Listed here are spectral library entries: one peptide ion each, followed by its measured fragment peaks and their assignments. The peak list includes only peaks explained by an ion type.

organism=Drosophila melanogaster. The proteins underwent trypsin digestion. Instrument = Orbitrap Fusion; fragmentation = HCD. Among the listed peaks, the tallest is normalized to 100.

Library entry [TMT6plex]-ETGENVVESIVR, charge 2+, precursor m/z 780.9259
add_peak(157.1082, 3) y1-H2O
add_peak(158.0922, 11) y1-NH3
add_peak(173.1283, 5) internal-SI-CO
add_peak(175.1188, 84) y1
add_peak(185.1647, 3) internal-IV-CO
add_peak(201.1231, 7) internal-SI
add_peak(213.1594, 3) internal-IV
add_peak(214.1184, 3) internal-NV
add_peak(229.1179, 6) internal-VE
add_peak(230.1698, 91) cleaved tag
add_peak(257.1603, 25) y2-NH3
add_peak(274.1868, 11) y2
add_peak(298.1391, 8) internal-VES-H2O
add_peak(312.1549, 3) internal-ESI-H2O
add_peak(316.1496, 5) internal-VES
add_peak(330.1650, 3) internal-ESI
add_peak(331.2172, 38) a1
add_peak(359.2121, 59) b1
add_peak(370.2441, 4) y3-NH3
add_peak(387.2705, 6) y3
add_peak(400.1818, 4) internal-GENV
add_peak(402.1609, 4) internal-TGEN
add_peak(432.2648, 8) a2
add_peak(456.2918, 4) y4-H2O
add_peak(457.2761, 5) y4-NH3
add_peak(460.2596, 17) b2
add_peak(474.3025, 68) y4
add_peak(517.2810, 14) b3
add_peak(603.3460, 10) y5
add_peak(618.3288, 12) a4
add_peak(646.3232, 33) b4
add_peak(702.4133, 17) y6
add_peak(732.3712, 8) a5
add_peak(742.3571, 3) b5-H2O
add_peak(760.3665, 96) b5
add_peak(771.9188, 25) precursor-H2O++
add_peak(801.4814, 11) y7
add_peak(831.4409, 20) a6
add_peak(841.4252, 4) b6-H2O
add_peak(859.4346, 100) b6
add_peak(898.4973, 10) y8-NH3
add_peak(915.5251, 28) y8
add_peak(930.5073, 4) a7
add_peak(958.5032, 35) b7
add_peak(1044.5663, 8) y9
add_peak(1059.5502, 5) a8
add_peak(1087.5448, 34) b8
add_peak(1101.5879, 28) y10
add_peak(1146.5815, 4) a9
add_peak(1156.5659, 26) b9-H2O
add_peak(1174.5765, 30) b9
add_peak(1184.6267, 5) y11-H2O
add_peak(1202.6354, 60) y11
add_peak(1259.6696, 3) a10
add_peak(1269.6509, 8) b10-H2O
add_peak(1287.6605, 6) b10
ID confidence: 99%

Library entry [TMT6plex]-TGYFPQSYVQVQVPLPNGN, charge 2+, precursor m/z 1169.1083
add_peak(136.0755, 9) imm. Y
add_peak(172.0713, 3) y2-H2O
add_peak(183.1489, 9) internal-PL-CO
add_peak(184.1076, 8) internal-PN-CO
add_peak(190.0816, 2) y2
add_peak(200.1389, 5) internal-VQ-CO
add_peak(211.1438, 6) internal-PL
add_peak(212.1025, 37) internal-PN
add_peak(226.1179, 13) internal-PQ
add_peak(228.1336, 11) internal-VQ
add_peak(230.1696, 29) cleaved tag
add_peak(269.1237, 14) internal-PNG
add_peak(286.1136, 2) y3-H2O
add_peak(287.0976, 6) y3-NH3
add_peak(295.1391, 10) internal-PQS-H2O
add_peak(303.2216, 2) a1
add_peak(304.1243, 7) y3
add_peak(313.1500, 3) internal-PQS
add_peak(325.1854, 2) internal-QVP
add_peak(331.2172, 6) b1
add_peak(383.1661, 19) y4-H2O
add_peak(384.1501, 52) y4-NH3
add_peak(388.2386, 11) b2
add_peak(401.1768, 100) y4
add_peak(476.2128, 3) internal-PQSY
add_peak(497.2364, 2) y5-NH3
add_peak(514.2612, 7) y5
add_peak(523.3068, 12) a3
add_peak(551.3014, 36) b3
add_peak(575.2811, 6) internal-PQSYV
add_peak(594.2876, 2) y6-NH3
add_peak(611.3122, 13) y6
add_peak(670.3743, 23) a4
add_peak(698.3694, 83) b4
add_peak(703.3396, 7) internal-PQSYVQ
add_peak(795.4239, 2) b5
add_peak(895.4859, 8) a6
add_peak(923.4808, 20) b6
add_peak(982.5193, 6) a7
add_peak(992.5037, 12) b7-H2O
add_peak(1010.5132, 21) b7
add_peak(1145.5823, 11) a8
add_peak(1155.5653, 7) b8-H2O
add_peak(1173.5725, 29) b8
add_peak(1244.6501, 5) a9
add_peak(1272.6447, 21) b9
add_peak(1372.7006, 3) a10
add_peak(1400.7018, 24) b10
add_peak(1499.7664, 9) b11
add_peak(1599.8312, 3) a12
add_peak(1627.8274, 12) b12
ID confidence: 99%

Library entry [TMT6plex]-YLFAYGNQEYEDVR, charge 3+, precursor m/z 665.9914
add_peak(120.0808, 11) imm. F
add_peak(136.0757, 79) imm. Y
add_peak(158.0925, 5) y1-NH3
add_peak(172.0717, 4) internal-GN
add_peak(175.1190, 23) y1
add_peak(207.1128, 3) internal-AY-CO
add_peak(221.0920, 3) internal-YG
add_peak(230.1701, 22) cleaved tag
add_peak(235.1077, 2) internal-AY
add_peak(240.0978, 3) internal-QE-H2O
add_peak(243.1086, 3) internal-NQ
add_peak(245.0767, 2) internal-ED
add_peak(257.1607, 6) y2-NH3
add_peak(258.1083, 2) internal-QE
add_peak(265.1182, 4) internal-EY-CO
add_peak(274.1871, 100) y2
add_peak(275.1024, 2) internal-EY-H2O
add_peak(293.1130, 4) internal-EY
add_peak(300.1302, 2) internal-GNQ
add_peak(335.1347, 3) internal-YGN
add_peak(365.2384, 10) a1
add_peak(372.1877, 3) y3-NH3
add_peak(389.2143, 12) y3
add_peak(393.2334, 36) b1
add_peak(408.1399, 5) internal-YED
add_peak(478.3226, 9) a2
add_peak(500.2465, 5) y4-H2O
add_peak(506.3175, 59) b2
add_peak(518.2569, 12) y4
add_peak(625.3914, 13) a3
add_peak(653.3863, 78) b3
add_peak(681.3206, 32) y5
add_peak(696.4286, 10) a4
add_peak(724.4235, 84) b4
add_peak(792.3529, 5) y6-H2O
add_peak(810.3635, 18) y6
add_peak(859.4924, 6) a5
add_peak(887.4874, 12) b5
add_peak(920.4120, 1) y7-H2O
add_peak(921.3949, 6) y7-NH3
add_peak(938.4223, 5) y7
add_peak(944.5090, 9) b6
add_peak(1035.4385, 2) y8-NH3
add_peak(1052.4647, 2) y8
add_peak(1058.5519, 3) b7
add_peak(1059.5543, 3) b7 13C
add_peak(1092.4598, 4) y9-NH3
add_peak(1109.4862, 6) y9
ID confidence: 99%

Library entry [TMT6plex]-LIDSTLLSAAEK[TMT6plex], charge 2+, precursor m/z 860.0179
add_peak(230.1697, 100) cleaved tag
add_peak(286.1026, 2) internal-DST-H2O
add_peak(304.1128, 1) internal-DST
add_peak(315.2585, 29) a1
add_peak(343.2534, 59) b1
add_peak(376.2748, 48) y1
add_peak(417.1968, 2) internal-IDST
add_peak(428.3424, 6) a2
add_peak(456.3373, 24) b2
add_peak(487.3067, 2) y2-H2O
add_peak(505.3174, 21) y2
add_peak(571.3641, 69) b3
add_peak(576.3542, 26) y3
add_peak(630.4021, 3) a4
add_peak(640.3849, 2) b4-H2O
add_peak(647.3913, 21) y4
add_peak(658.3961, 17) b4
add_peak(731.4492, 9) a5
add_peak(734.4232, 42) y5
add_peak(741.4330, 10) b5-H2O
add_peak(759.4436, 33) b5
add_peak(844.5330, 8) a6
add_peak(847.5074, 27) y6
add_peak(851.0123, 10) precursor-H2O++
add_peak(854.5174, 9) b6-H2O
add_peak(872.5277, 34) b6
add_peak(957.6164, 3) a7
add_peak(960.5909, 14) y7
add_peak(967.6004, 1) b7-H2O
add_peak(985.6114, 27) b7
add_peak(1044.6476, 2) a8
add_peak(1054.6326, 8) b8-H2O
add_peak(1061.6384, 9) y8
add_peak(1072.6432, 14) b8
add_peak(1125.6694, 10) b9-H2O
add_peak(1130.6597, 2) y9-H2O
add_peak(1143.6799, 7) b9
add_peak(1148.6700, 26) y9
add_peak(1214.7169, 8) b10
add_peak(1245.6870, 1) y10-H2O
add_peak(1263.6968, 16) y10
add_peak(1343.7593, 6) b11
add_peak(1376.7805, 13) y11
ID confidence: 99%

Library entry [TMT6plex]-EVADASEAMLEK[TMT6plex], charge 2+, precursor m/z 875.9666
add_peak(187.0710, 2) internal-AD
add_peak(217.0813, 3) internal-SE
add_peak(230.1697, 100) cleaved tag
add_peak(286.1392, 2) internal-VAD
add_peak(288.1181, 2) internal-ASE
add_peak(331.2170, 25) a1
add_peak(359.2119, 62) b1
add_peak(376.2747, 58) y1
add_peak(430.2852, 16) a2
add_peak(458.2800, 31) b2
add_peak(487.3066, 3) y2-H2O
add_peak(501.3219, 4) a3
add_peak(505.3172, 31) y2
add_peak(529.3171, 18) b3
add_peak(618.4009, 23) y3
add_peak(644.3439, 70) b4
add_peak(687.3860, 3) a5
add_peak(715.3815, 17) b5
add_peak(749.4413, 14) y4
add_peak(774.4177, 2) a6
add_peak(784.4033, 4) b6-H2O
add_peak(802.4115, 13) b6
add_peak(820.4787, 16) y5
add_peak(866.9607, 4) precursor-H2O++
add_peak(867.4636, 7) precursor-H2O++ 13C
add_peak(903.4614, 5) a7
add_peak(913.4456, 5) b7-H2O
add_peak(931.4554, 25) b7
add_peak(931.5103, 2) y6-H2O
add_peak(949.5197, 7) y6
add_peak(974.4958, 2) a8
add_peak(984.4816, 1) b8-H2O
add_peak(1002.4918, 30) b8
add_peak(1036.5526, 11) y7
add_peak(1105.5355, 2) a9
add_peak(1107.5889, 21) y8
add_peak(1133.5316, 16) b9
add_peak(1222.6152, 5) y9
add_peak(1223.6201, 8) y9 13C
add_peak(1246.6162, 8) b10
add_peak(1293.6525, 8) y10
add_peak(1375.6477, 4) b11
add_peak(1376.6578, 6) b11 13C
add_peak(1392.7213, 5) y11
add_peak(1393.7335, 5) y11 13C
ID confidence: 99%